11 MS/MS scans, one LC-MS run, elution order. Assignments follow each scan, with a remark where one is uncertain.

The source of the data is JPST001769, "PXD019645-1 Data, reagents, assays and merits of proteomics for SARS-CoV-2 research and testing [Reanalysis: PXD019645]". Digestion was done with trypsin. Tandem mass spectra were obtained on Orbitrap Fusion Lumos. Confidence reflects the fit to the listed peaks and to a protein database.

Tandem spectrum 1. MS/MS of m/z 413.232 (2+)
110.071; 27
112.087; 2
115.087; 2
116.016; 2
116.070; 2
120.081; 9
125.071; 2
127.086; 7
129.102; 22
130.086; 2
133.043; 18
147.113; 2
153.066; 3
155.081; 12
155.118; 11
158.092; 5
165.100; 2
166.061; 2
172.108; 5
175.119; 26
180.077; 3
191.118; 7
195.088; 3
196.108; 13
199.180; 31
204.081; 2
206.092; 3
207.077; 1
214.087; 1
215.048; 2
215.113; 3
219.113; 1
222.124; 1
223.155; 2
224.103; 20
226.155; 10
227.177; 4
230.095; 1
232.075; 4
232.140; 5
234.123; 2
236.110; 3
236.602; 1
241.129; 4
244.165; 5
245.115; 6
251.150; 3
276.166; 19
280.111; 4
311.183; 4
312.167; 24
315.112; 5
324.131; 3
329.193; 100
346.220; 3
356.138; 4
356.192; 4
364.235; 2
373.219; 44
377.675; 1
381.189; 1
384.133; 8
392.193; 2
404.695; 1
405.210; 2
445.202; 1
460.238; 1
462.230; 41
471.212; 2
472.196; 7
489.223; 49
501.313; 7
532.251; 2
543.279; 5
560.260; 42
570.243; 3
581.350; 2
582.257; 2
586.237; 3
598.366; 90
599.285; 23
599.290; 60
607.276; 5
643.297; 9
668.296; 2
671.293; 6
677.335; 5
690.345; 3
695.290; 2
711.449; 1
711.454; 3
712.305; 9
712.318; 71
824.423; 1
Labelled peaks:
| m/z | ion |
|---|---|
| 175.12 | y1 +R |
| 405.21 | y3 +TE |
| 462.23 | y4 +G |
| 599.29 | y5 +H |
| 227.18 | b2 +LL |
| 364.24 | b3 +H |
| 158.09 | y1-NH3 |
| 445.20 | y4-NH3 |
| 346.22 | b3-H2O |
| 199.18 | a2 |
| 110.07 | immonium H |
| 112.09 | immonium R-NH3 |
Top candidate: LLHGTER [40%]

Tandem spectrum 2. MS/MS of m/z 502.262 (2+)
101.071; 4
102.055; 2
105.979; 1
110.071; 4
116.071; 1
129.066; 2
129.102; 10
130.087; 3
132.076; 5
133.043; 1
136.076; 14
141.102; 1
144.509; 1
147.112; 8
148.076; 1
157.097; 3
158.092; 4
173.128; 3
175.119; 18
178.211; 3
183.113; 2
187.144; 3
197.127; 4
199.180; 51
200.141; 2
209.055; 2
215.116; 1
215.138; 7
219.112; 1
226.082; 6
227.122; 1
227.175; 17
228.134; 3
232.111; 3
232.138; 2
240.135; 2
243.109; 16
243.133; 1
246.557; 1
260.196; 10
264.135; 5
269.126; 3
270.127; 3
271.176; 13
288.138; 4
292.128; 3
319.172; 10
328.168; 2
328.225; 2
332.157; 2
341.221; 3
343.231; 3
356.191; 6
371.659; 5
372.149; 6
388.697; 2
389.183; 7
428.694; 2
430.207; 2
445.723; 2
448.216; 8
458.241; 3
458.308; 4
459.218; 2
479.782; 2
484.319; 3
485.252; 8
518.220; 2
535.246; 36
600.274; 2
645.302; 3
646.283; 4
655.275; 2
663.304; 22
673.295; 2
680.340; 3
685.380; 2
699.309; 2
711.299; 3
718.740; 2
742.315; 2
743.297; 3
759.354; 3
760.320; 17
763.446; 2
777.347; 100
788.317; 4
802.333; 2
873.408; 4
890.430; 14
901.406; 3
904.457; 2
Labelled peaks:
| m/z | ion |
|---|---|
| 175.12 | y1 +R |
| 319.17 | y3 +GS |
| 448.22 | y4 +E |
| 535.25 | y5 +S |
| 663.30 | y6 +Q |
| 332.16 | y6^2 |
| 777.35 | y7 +N |
| 389.18 | y7^2 |
| 890.43 | y8 +L |
| 445.72 | y8^2 |
| 227.18 | b2 +LL |
| 341.22 | b3 +N |
| 158.09 | y1-NH3 |
| 430.21 | y4-H2O |
| 518.22 | y5-NH3 |
| 645.30 | y6-H2O |
| 646.28 | y6-NH3 |
| 760.32 | y7-NH3 |
| 873.41 | y8-NH3 |
| 199.18 | a2 |
| 200.14 | internal-LN-CO |
| 228.13 | internal-LN |
| 243.11 | internal-NQ |
| 356.19 | internal-LNQ |
| 101.07 | immonium Q |
| 102.06 | immonium E |
Top candidate: LLNQSEGSR [99%]

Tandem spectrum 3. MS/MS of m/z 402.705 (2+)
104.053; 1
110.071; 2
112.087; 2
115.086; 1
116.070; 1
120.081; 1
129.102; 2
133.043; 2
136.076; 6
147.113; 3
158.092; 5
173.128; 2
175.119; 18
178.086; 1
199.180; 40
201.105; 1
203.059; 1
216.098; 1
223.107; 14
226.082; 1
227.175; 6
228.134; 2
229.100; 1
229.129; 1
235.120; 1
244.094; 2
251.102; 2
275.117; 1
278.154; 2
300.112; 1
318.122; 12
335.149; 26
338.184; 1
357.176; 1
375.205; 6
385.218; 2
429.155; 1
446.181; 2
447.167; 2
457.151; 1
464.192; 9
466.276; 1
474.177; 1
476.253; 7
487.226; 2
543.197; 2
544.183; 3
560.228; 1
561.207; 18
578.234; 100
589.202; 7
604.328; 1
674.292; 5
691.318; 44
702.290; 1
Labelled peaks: none
Top candidate: no confident match

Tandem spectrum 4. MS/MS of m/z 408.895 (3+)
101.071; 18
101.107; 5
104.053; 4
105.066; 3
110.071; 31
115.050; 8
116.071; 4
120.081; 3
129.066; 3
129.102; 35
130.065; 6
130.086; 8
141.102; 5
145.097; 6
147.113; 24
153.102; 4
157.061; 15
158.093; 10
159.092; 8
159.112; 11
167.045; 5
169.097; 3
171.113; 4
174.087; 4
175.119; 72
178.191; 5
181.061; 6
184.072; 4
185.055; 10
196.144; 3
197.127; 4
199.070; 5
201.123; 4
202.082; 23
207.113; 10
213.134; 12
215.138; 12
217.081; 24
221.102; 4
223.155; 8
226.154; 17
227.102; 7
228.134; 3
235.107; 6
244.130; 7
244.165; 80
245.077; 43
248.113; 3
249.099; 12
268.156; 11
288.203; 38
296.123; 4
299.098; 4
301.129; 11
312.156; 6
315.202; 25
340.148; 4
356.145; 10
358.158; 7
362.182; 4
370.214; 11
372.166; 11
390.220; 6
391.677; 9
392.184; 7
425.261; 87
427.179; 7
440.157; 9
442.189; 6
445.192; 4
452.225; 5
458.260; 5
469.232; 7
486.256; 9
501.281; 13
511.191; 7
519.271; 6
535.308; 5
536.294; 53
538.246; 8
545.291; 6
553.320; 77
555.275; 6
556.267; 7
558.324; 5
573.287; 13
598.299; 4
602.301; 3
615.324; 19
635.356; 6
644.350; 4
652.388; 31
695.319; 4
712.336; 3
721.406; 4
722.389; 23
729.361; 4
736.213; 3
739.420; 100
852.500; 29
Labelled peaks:
| m/z | ion |
|---|---|
| 175.12 | y1 +R |
| 288.20 | y2 +I |
| 425.26 | y3 +H |
| 213.13 | y3^2 |
| 553.32 | y4 +Q |
| 652.39 | y5 +V |
| 739.42 | y6 +S |
| 370.21 | y6^2 |
| 852.50 | y7 +I |
| 244.13 | b2 +KD |
| 486.26 | b4 +EI |
| 573.29 | b5 +S |
| 158.09 | y1-NH3 |
| 535.31 | y4-H2O |
| 536.29 | y4-NH3 |
| 635.36 | y5-NH3 |
| 721.41 | y6-H2O |
| 722.39 | y6-NH3 |
| 227.10 | b2-NH3 |
| 356.15 | b3-NH3 |
| 555.28 | b5-H2O |
| 101.11 | a1 |
| 458.26 | a4 |
| 545.29 | a5 |
| 201.12 | internal-IS |
| 217.08 | internal-DE-CO |
| 228.13 | internal-VQ |
| 245.08 | internal-DE |
| 340.15 | internal-DEI-H2O |
| 358.16 | internal-DEI |
| 445.19 | internal-DEIS |
| 452.23 | internal-SVQH |
| 101.07 | immonium Q |
| 110.07 | immonium H |
Top candidate: KDEISVQHIR [99%]

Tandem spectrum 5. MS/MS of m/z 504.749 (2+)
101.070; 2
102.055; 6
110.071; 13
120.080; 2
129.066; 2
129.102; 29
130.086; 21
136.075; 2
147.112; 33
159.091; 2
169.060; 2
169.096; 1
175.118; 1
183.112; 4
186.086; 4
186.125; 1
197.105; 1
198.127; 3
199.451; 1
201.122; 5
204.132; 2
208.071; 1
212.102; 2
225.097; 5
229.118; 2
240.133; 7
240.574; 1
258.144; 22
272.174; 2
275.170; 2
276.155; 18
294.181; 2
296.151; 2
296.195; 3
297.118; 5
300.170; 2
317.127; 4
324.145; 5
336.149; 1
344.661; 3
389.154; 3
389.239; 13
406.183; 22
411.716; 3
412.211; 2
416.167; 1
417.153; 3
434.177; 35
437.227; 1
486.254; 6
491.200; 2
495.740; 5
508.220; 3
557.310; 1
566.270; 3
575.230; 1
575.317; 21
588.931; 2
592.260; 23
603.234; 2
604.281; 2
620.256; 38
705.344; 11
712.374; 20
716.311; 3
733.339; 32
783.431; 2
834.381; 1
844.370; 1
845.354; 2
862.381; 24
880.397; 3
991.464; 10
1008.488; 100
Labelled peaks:
| m/z | ion |
|---|---|
| 147.11 | y1 +K |
| 276.16 | y2 +E |
| 389.24 | y3 +L |
| 575.32 | y4 +W |
| 712.37 | y5 +H |
| 169.06 | b2 +[Gln->pyro-Glu]-QG |
| 297.12 | b3 +Q |
| 434.18 | b4 +H |
| 620.26 | b5 +W |
| 733.34 | b6 +L |
| 862.38 | b7 +E |
| 129.10 | y1-H2O |
| 130.09 | y1-NH3 |
| 258.14 | y2-H2O |
| 557.31 | y4-H2O |
| 411.72 | y6-H2O^2 |
| 412.21 | y6-NH3^2 |
| 416.17 | b4-H2O |
| 417.15 | b4-NH3 |
| 603.23 | b5-NH3 |
| 716.31 | b6-NH3 |
| 844.37 | b7-H2O |
| 845.35 | b7-NH3 |
| 406.18 | a4 |
| 592.26 | a5 |
| 705.34 | a6 |
| 834.38 | a7 |
| 495.74 | prec-H2O^2 |
| 1008.49 | prec |
| 186.09 | internal-GQ |
| 272.17 | internal-WL-CO |
| 296.15 | internal-HW-CO |
| 300.17 | internal-WL |
| 324.15 | internal-HW |
| 437.23 | internal-HWL |
| 566.27 | internal-HWLE |
| 101.07 | immonium Q |
| 102.06 | immonium E |
| 110.07 | immonium H |
| 159.09 | immonium W |
Top candidate: [Gln->pyro-Glu]-QGQHWLEK [99%]

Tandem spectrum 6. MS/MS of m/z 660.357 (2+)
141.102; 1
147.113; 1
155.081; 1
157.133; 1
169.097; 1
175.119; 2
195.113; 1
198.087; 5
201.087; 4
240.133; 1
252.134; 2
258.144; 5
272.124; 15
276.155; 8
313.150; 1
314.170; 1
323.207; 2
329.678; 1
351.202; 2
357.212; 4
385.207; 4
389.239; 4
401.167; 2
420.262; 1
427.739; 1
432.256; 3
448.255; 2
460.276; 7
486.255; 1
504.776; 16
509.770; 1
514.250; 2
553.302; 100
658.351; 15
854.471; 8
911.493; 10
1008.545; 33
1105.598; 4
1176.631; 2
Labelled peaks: none
Top candidate: no confident match

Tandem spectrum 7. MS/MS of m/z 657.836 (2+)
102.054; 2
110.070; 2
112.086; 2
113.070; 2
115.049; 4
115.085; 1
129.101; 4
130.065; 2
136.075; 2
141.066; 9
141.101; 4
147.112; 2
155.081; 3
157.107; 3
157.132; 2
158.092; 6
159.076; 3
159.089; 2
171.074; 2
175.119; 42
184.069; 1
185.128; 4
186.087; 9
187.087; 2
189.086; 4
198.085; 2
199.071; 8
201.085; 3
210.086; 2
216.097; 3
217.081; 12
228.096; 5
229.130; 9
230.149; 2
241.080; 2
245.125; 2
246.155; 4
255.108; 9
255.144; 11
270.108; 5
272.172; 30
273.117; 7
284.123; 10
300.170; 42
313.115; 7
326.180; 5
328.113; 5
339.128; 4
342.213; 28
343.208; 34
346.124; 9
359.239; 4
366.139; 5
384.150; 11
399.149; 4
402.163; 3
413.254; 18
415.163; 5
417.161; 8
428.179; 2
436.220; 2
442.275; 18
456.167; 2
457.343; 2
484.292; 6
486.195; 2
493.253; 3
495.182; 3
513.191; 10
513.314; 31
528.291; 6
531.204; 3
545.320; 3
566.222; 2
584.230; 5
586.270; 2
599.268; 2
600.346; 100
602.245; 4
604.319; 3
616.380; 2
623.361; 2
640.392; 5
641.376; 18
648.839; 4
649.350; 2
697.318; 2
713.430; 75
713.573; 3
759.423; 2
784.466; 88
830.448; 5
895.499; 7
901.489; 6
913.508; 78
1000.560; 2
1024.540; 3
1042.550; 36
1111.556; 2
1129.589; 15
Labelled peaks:
| m/z | ion |
|---|---|
| 175.12 | y1 +R |
| 272.17 | y2 +P |
| 343.21 | y3 +A |
| 442.28 | y4 +V |
| 513.31 | y5 +A |
| 600.35 | y6 +S |
| 713.43 | y7 +L |
| 784.47 | y8 +A |
| 913.51 | y9 +E |
| 1042.55 | y10 +E |
| 1129.59 | y11 +S |
| 115.05 | b2 +GG |
| 186.09 | b3 +A |
| 273.12 | b4 +S |
| 402.16 | b5 +E |
| 531.20 | b6 +E |
| 602.25 | b7 +A |
| 157.11 | y1-H2O |
| 255.14 | y2-NH3 |
| 326.18 | y3-NH3 |
| 895.50 | y9-H2O |
| 1024.54 | y10-H2O |
| 255.11 | b4-H2O |
| 384.15 | b5-H2O |
| 513.19 | b6-H2O |
| 584.23 | b7-H2O |
| 697.32 | b8-H2O |
| 158.09 | a3 |
| 245.13 | a4 |
| 648.84 | prec-H2O^2 |
| 141.07 | internal-AS-H2O |
| 157.13 | internal-AL-CO |
| 159.08 | internal-AS |
| 185.13 | internal-AL |
| 189.09 | internal-SE-CO |
| 198.09 | internal-GAS-H2O |
| 199.07 | internal-SE-H2O |
| 201.09 | internal-EA |
| 216.10 | internal-GAS |
| 217.08 | internal-SE |
| 328.11 | internal-SEE-H2O |
| 346.12 | internal-SEE |
| 417.16 | internal-ASEE |
| 102.05 | immonium E |
| 112.09 | immonium R-NH3 |
Top candidate: GGASEEALSAVAPR [99%]

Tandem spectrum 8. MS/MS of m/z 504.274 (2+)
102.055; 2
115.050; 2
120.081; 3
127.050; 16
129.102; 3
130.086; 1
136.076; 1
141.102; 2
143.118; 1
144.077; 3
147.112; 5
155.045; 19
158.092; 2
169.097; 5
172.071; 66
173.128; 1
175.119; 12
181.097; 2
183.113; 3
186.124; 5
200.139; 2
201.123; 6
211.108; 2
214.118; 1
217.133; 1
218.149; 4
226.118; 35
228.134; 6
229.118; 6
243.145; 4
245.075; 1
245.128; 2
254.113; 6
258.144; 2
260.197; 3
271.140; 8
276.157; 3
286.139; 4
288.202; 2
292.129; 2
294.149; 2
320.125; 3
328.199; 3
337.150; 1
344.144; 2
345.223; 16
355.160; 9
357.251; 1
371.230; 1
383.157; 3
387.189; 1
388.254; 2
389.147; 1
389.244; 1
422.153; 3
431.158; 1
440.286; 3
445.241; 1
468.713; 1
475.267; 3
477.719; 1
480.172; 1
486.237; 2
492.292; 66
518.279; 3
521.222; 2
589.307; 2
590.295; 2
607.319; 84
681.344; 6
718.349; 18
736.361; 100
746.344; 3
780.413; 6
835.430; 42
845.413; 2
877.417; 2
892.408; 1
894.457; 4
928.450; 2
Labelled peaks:
| m/z | ion |
|---|---|
| 147.11 | y1 +K |
| 260.20 | y2 +I |
| 389.24 | y3 +E |
| 518.28 | y4 +E |
| 681.34 | y5 +Y |
| 780.41 | y6 +V |
| 894.46 | y7 +N |
| 228.13 | b2 +LN |
| 129.10 | y1-H2O |
| 130.09 | y1-NH3 |
| 371.23 | y3-H2O |
| 211.11 | b2-NH3 |
| 200.14 | a2 |
| 102.06 | immonium E |
| 136.08 | immonium Y |
Top candidate: LNVYEEIK [90%]

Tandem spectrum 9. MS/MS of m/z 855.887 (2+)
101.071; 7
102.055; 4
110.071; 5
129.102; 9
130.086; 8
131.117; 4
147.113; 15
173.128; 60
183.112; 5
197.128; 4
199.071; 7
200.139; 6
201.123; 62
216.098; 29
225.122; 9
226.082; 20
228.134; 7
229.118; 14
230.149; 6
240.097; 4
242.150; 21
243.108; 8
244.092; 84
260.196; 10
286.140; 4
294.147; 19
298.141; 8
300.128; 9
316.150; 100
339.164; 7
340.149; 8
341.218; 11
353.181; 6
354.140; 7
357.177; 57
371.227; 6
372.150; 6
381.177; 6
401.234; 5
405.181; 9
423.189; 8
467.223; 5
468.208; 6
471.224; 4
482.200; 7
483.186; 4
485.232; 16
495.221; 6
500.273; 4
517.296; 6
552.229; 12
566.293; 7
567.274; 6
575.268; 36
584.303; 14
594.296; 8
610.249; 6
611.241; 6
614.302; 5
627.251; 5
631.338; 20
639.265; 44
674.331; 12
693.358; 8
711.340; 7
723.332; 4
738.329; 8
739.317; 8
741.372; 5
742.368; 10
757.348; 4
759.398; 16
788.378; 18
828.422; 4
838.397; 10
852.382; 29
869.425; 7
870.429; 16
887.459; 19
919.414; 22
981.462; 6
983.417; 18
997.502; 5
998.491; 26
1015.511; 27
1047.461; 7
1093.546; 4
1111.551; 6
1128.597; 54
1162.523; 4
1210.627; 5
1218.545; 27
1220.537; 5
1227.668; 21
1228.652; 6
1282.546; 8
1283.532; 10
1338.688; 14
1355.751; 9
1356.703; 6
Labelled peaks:
| m/z | ion |
|---|---|
| 147.11 | y1 +K |
| 294.15 | y2 +M[Oxidation] |
| 423.19 | y3 +E |
| 552.23 | y4 +E |
| 639.27 | y5 +S |
| 738.33 | y6 +V |
| 852.38 | y7 +N |
| 983.42 | y8 +M |
| 1282.55 | y11 +GNQ |
| 201.12 | b2 +SL |
| 316.15 | b3 +D |
| 129.10 | y1-H2O |
| 130.09 | y1-NH3 |
| 230.15 | y2-CH4SO |
| 405.18 | y3-H2O |
| 575.27 | y5-CH4SO |
| 674.33 | y6-CH4SO |
| 788.38 | y7-CH4SO |
| 919.41 | y8-CH4SO |
| 1218.55 | y11-CH4SO |
| 183.11 | b2-H2O |
| 298.14 | b3-H2O |
| 173.13 | a2 |
| 286.14 | internal-DIG |
| 300.13 | internal-GNQ |
| 101.07 | immonium Q |
| 102.06 | immonium E |
Top candidate: SLDIGNQMNVSEEM[Oxidation]K [99%]

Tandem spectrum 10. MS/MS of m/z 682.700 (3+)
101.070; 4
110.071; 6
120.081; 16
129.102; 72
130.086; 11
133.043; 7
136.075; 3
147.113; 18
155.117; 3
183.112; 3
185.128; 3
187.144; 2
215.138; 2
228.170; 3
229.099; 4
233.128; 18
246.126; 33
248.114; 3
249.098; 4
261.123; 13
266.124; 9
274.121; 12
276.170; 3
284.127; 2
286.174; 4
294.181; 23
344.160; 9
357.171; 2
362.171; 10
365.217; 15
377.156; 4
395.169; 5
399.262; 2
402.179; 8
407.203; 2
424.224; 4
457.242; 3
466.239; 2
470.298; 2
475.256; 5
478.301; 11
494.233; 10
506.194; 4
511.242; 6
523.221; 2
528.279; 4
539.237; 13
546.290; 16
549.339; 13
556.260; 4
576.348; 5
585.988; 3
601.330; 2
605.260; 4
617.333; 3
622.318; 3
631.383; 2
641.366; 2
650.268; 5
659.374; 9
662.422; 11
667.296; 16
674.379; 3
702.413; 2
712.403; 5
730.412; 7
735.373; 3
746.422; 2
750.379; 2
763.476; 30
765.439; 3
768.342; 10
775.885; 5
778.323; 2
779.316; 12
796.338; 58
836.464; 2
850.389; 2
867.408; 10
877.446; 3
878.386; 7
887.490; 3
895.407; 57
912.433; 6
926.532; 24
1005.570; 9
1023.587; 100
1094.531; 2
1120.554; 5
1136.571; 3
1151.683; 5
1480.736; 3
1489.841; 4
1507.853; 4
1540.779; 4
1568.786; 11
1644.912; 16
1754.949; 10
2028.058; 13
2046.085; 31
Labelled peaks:
| m/z | ion |
|---|---|
| 147.11 | y1 +K |
| 294.18 | y2 +F |
| 365.22 | y3 +A |
| 183.11 | y3^2 |
| 478.30 | y4 +L |
| 549.34 | y5 +A |
| 662.42 | y6 +L |
| 763.48 | y7 +T |
| 926.53 | y8 +Y |
| 1023.59 | y9 +P |
| 1151.68 | y10 +K |
| 576.35 | y10^2 |
| 1507.85 | y13 +QEV |
| 1644.91 | y14 +H |
| 274.12 | b2 +C[Carbamidomethyl]L |
| 402.18 | b3 +Q |
| 539.24 | b4 +H |
| 667.30 | b5 +Q |
| 796.34 | b6 +E |
| 895.41 | b7 +V |
| 1120.55 | b9 +KP |
| 1568.79 | b13 |
| 129.10 | y1-H2O |
| 130.09 | y1-NH3 |
| 276.17 | y2-H2O |
| 1005.57 | y9-H2O |
| 1489.84 | y13-H2O |
| 1754.95 | y15-H2O |
| 650.27 | b5-NH3 |
| 778.32 | b6-H2O |
| 779.32 | b6-NH3 |
| 878.39 | b7-NH3 |
| 775.89 | b13-H2O^2 |
| 133.04 | a1 |
| 246.13 | a2 |
| 511.24 | a4 |
| 768.34 | a6 |
| 867.41 | a7 |
| 2046.09 | prec |
| 185.13 | internal-LA |
| 187.14 | internal-TL-CO |
| 215.14 | internal-TL |
| 228.17 | internal-VK |
| 233.13 | internal-PY-CO |
| 261.12 | internal-PY |
| 266.12 | internal-QH |
| 286.17 | internal-TLA |
| 344.16 | internal-PYT-H2O |
| 362.17 | internal-PYT |
| 377.16 | internal-HQE-H2O |
| 395.17 | internal-HQE |
| 399.26 | internal-TLAL |
| 475.26 | internal-PYTL |
| 494.23 | internal-HQEV |
| 523.22 | internal-QHQE |
| 546.29 | internal-PYTLA |
| 659.37 | internal-PYTLAL |
| 101.07 | immonium Q |
| 110.07 | immonium H |
| 120.08 | immonium F |
| 136.08 | immonium Y |
Top candidate: C[Carbamidomethyl]LQHQEVKPYTLALAFK [99%]

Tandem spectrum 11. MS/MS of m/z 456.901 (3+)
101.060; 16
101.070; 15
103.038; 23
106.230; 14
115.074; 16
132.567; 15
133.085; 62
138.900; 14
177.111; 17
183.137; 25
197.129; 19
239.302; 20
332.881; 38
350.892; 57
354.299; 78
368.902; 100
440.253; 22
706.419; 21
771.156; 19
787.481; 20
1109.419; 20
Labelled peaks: none
Top candidate: unassigned